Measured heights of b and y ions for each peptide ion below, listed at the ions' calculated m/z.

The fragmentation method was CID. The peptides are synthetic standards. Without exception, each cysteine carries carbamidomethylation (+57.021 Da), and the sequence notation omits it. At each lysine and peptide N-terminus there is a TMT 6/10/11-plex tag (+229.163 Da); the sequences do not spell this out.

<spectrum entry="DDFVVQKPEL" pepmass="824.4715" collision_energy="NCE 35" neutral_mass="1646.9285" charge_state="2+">
<mz_values>345.197 358.197 460.224 471.795 607.292 645.877 694.403 706.361 715.455 758.924 805.429 843.514 933.488 942.582 1041.651 1188.719 1290.746 1303.746</mz_values>
<intensity_values>10 2 38 2 30 100 8 24 21 48 17 11 17 17 9 24 5 5</intensity_values>
<ann>"b1" "y3" "b2" "y6^2" "b3" "b7^2" "b8^2" "b4" "y4" "b9^2" "b5" "y5" "b6" "y6" "y7" "y8" "b7" "y9"</ann>
</spectrum>

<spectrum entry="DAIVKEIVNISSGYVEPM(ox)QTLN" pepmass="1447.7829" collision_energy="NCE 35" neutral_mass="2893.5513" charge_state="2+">
<mz_values>416.234 475.251 529.318 622.286 628.387 719.339 821.003 848.382 864.519 893.030 947.450 974.561 985.645 1024.096 1088.617 1110.514 1114.687 1137.143 1167.535 1210.661 1227.771 1254.567 1274.690 1275.688 1325.214 1326.840 1341.599 1381.756 1553.967 1568.726 1640.999 1667.795 1728.031 1785.052 1948.116</mz_values>
<intensity_values>1 1 4 1 6 41 5 8 1 6 4 17 18 22 56 3 35 6 4 11 49 3 16 2 24 81 19 12 100 5 27 2 11 11 31</intensity_values>
<ann>"b2" "y4" "b3" "y5" "b4" "y6" "b11^2" "y7" "b12^2" "b13^2" "y8" "b14^2" "b5" "b15^2" "b16^2" "y9" "b6" "b17^2" "y10" "b18^2" "b7" "y11" "b19^2" "y21^2" "b20^2" "b8" "y12" "b21^2" "b10" "y14" "b11" "y15" "b12" "b13" "b14"</ann>
</spectrum>

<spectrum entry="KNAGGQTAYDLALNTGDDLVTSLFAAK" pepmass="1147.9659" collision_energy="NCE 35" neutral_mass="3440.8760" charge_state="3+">
<mz_values>376.276 447.313 507.808 518.350 558.332 587.428 593.851 665.418 675.383 701.471 733.409 772.508 778.502 789.438 824.957 829.530 840.954 865.534 881.499 886.551 897.496 933.015 938.520 966.582 989.044 1014.610 1017.555 1047.070 1065.651 1075.068 1115.657 1128.602 1132.582 1164.120 1178.735 1186.694 1189.124 1214.644 1238.658 1278.673 1289.182 1293.762 1307.184 1332.698 1335.695 1349.758 1371.213 1389.240 1408.788 1428.235 1462.774 1464.785 1465.810 1498.292 1533.811 1566.858 1577.869 1648.906 1680.901 1761.990 1793.985 1865.022 1876.033 1977.081 1978.106</mz_values>
<intensity_values>12 13 1 19 4 4 8 33 9 3 62 3 15 28 65 5 1 27 35 3 4 3 33 74 29 5 13 3 33 44 45 15 29 4 15 8 51 3 100 3 15 21 3 13 4 8 5 27 10 3 49 15 40 44 45 22 10 14 31 12 10 5 5 3 8</intensity_values>
<ann>"y1" "y2" "b6^2" "y3" "b7^2" "b1" "b8^2" "y4" "b9^2" "b2" "y12^2" "b3" "y5" "b11^2" "b12^2" "b4" "y14^2" "y6" "b13^2" "b5" "y15^2" "y16^2" "b14^2" "y7" "b15^2" "b6" "b16^2" "y18^2" "y8" "b17^2" "b7" "y19^2" "b18^2" "y20^2" "y9" "b8" "b19^2" "y21^2" "b20^2" "y22^2" "b21^2" "y10" "y23^2" "b22^2" "y24^2" "b9" "y25^2" "b23^2" "y11" "y26^2" "b24^2" "b10" "y12" "b25^2" "b26^2" "y13" "b11" "b12" "y14" "b13" "y15" "y16" "b14" "b15" "y17"</ann>
</spectrum>

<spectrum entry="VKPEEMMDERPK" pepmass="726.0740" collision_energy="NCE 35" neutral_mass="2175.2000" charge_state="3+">
<mz_values>237.168 315.218 329.239 343.752 376.276 379.740 437.253 456.800 473.328 502.773 521.321 568.294 586.841 629.430 632.815 652.361 686.497 697.336 709.875 745.863 758.472 774.396 852.447 873.499 900.973 912.592 924.492 1004.540 1041.635 1135.580 1172.675 1264.623 1303.715 1418.742 1490.718 1547.785</mz_values>
<intensity_values>2 22 4 4 16 100 2 6 47 1 12 30 3 4 12 3 15 3 35 12 25 4 18 1 8 10 18 2 11 2 1 3 1 41 5 3</intensity_values>
<ann>"y2^2" "y3^2" "b1" "b2^2" "y1" "y4^2" "y5^2" "b4^2" "y2" "y6^2" "b5^2" "y7^2" "b6^2" "y3" "y8^2" "b7^2" "b2" "y9^2" "b8^2" "y10^2" "y4" "b9^2" "b10^2" "y5" "b11^2" "b4" "y11^2" "y6" "b5" "y7" "b6" "y8" "b7" "b8" "y10" "b9"</ann>
</spectrum>

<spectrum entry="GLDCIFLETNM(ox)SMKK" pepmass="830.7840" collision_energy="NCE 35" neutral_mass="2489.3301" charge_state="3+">
<mz_values>287.192 367.270 376.276 400.276 432.791 476.307 515.303 549.824 606.846 657.370 675.333 721.891 733.534 778.433 788.417 851.967 864.574 908.509 935.486 951.606 988.525 1046.038 1048.570 1058.038 1098.642 1102.580 1177.612 1212.684 1278.660 1313.732 1392.703 1442.775 1757.811</mz_values>
<intensity_values>7 5 55 11 11 15 100 7 11 27 25 15 27 29 80 7 11 11 40 25 76 9 25 22 25 5 35 4 7 4 7 2 2</intensity_values>
<ann>"b1" "y2^2" "y1" "b2" "y3^2" "y4^2" "b3" "y5^2" "y6^2" "y7^2" "b4" "y8^2" "y2" "y9^2" "b5" "y10^2" "y3" "y11^2" "b6" "y4" "y12^2" "y13^2" "b7" "b14^2" "y5" "y14^2" "b8" "y6" "b9" "y7" "b10" "y8" "b13"</ann>
</spectrum>

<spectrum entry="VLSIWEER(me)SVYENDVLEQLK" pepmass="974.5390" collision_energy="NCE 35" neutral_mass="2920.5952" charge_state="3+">
<mz_values>329.239 376.276 430.276 442.323 489.360 529.355 537.324 594.345 617.418 628.864 642.439 658.867 672.380 721.914 740.398 746.461 789.932 803.446 828.518 833.448 859.545 867.967 918.507 924.988 957.561 958.613 983.028 1032.036 1047.549 1073.640 1086.603 1088.578 1140.589 1153.099 1187.683 1197.131 1217.129 1240.647 1256.720 1273.671 1297.189 1316.726 1343.752 1442.820 1479.789 1578.858 1605.884 1665.890 1734.926</mz_values>
<intensity_values>16 25 2 19 17 21 1 2 31 3 17 5 3 6 4 32 5 19 20 8 42 14 40 25 83 100 54 8 10 7 15 37 8 35 15 3 5 13 3 12 5 8 2 2 5 5 2 7 2</intensity_values>
<ann>"b1" "y1" "y5^2" "b2" "y2" "b3" "y7^2" "y8^2" "y3" "b8^2" "b4" "y9^2" "b9^2" "b10^2" "y10^2" "y4" "y11^2" "b11^2" "b5" "y12^2" "y5" "b12^2" "y13^2" "b13^2" "b6" "y6" "y14^2" "b15^2" "y15^2" "y7" "b7" "b16^2" "y16^2" "b17^2" "y8" "y17^2" "b18^2" "y18^2" "b8" "b19^2" "y19^2" "y9" "b9" "b10" "y10" "y11" "b11" "y12" "b12"</ann>
</spectrum>

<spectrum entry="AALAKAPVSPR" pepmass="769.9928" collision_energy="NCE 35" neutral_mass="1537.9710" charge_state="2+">
<mz_values>272.172 301.207 313.685 359.204 372.244 457.315 458.272 485.328 492.314 527.832 541.360 555.325 556.366 584.374 590.895 619.893 626.362 634.411 682.937 913.624 983.620 984.661 1054.657 1081.713 1167.741 1180.782 1238.778 1267.814 1364.867</mz_values>
<intensity_values>14 38 1 16 55 21 4 57 34 10 6 89 53 20 45 27 68 61 14 68 56 100 75 2 49 29 60 27 16</intensity_values>
<ann>"y2" "b1" "y6^2" "y3" "b2" "b5^2" "y4" "b3" "y7^2" "y8^2" "b7^2" "y5" "b4" "y9^2" "b8^2" "y10^2" "y6" "b9^2" "b10^2" "b5" "y7" "b6" "y8" "b7" "y9" "b8" "y10" "b9" "b10"</ann>
</spectrum>

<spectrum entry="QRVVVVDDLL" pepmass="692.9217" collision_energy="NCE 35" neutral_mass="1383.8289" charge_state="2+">
<mz_values>406.271 455.805 513.319 514.330 570.832 613.398 627.374 712.467 811.535 910.604 1025.630 1140.657</mz_values>
<intensity_values>3 5 27 14 100 3 36 2 3 3 1 3</intensity_values>
<ann>"b5^2" "b6^2" "b7^2" "b2" "b8^2" "b3" "b9^2" "b4" "b5" "b6" "b7" "b8"</ann>
</spectrum>

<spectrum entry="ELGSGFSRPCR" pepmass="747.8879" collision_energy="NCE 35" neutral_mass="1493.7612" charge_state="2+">
<mz_values>359.213 432.202 472.297 529.318 532.290 568.785 580.817 588.303 616.350 660.832 673.372 675.336 820.440 822.404 879.425 907.472 966.457 1023.479 1063.573 1136.563 1320.657</mz_values>
<intensity_values>46 39 29 14 36 100 11 18 21 71 18 14 18 11 7 14 4 7 50 21 18</intensity_values>
<ann>"b1" "y3" "b2" "b3" "b8^2" "y10^2" "b9^2" "y4" "b4" "b10^2" "b5" "y5" "b6" "y6" "y7" "b7" "y8" "y9" "b8" "y10" "b10"</ann>
</spectrum>

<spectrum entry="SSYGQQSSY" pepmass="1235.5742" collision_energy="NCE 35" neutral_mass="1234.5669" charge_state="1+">
<mz_values>404.234 484.204 567.298 624.319 669.284 752.378 832.347 880.436 919.379 967.468 1054.500</mz_values>
<intensity_values>11 2 23 19 1 73 3 100 6 79 64</intensity_values>
<ann>"b2" "y4" "b3" "b4" "y6" "b5" "y7" "b6" "y8" "b7" "b8"</ann>
</spectrum>

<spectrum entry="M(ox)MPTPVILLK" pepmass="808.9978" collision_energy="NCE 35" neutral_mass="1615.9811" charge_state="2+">
<mz_values>376.276 377.206 456.328 489.360 508.246 555.378 602.444 605.299 620.899 706.347 715.528 803.399 814.596 902.468 911.649 1012.697 1015.552 1109.750 1128.636 1240.790 1241.720</mz_values>
<intensity_values>74 45 4 37 44 3 37 8 11 23 37 2 2 17 45 11 24 100 21 31 57</intensity_values>
<ann>"y1" "b1" "y6^2" "y2" "b2" "y8^2" "y3" "b3" "y9^2" "b4" "y4" "b5" "y5" "b6" "y6" "y7" "b7" "y8" "b8" "y9" "b9"</ann>
</spectrum>